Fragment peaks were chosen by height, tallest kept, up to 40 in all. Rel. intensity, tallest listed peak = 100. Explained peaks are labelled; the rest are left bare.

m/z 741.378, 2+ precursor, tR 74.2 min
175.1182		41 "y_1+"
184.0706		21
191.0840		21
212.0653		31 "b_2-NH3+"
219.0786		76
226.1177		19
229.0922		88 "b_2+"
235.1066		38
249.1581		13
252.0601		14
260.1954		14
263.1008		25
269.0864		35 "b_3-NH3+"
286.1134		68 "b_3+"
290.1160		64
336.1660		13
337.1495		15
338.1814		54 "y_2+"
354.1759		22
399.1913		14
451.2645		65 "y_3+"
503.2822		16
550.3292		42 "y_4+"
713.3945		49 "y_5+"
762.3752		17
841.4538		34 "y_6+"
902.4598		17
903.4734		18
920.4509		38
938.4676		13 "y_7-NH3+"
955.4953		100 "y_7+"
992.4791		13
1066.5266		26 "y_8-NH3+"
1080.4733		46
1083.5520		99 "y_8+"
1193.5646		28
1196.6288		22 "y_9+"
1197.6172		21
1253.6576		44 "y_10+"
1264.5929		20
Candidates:
#1 NNGLQNQYVIYR	0.99
Modifications: none; Molecular formula: C65H100N20O20; Intensity explained: 57%; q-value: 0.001; Residues whose order the peaks leave open: none

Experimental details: The peptides come from proteins digested with trypsin. Acquisition instrument: Q Exactive.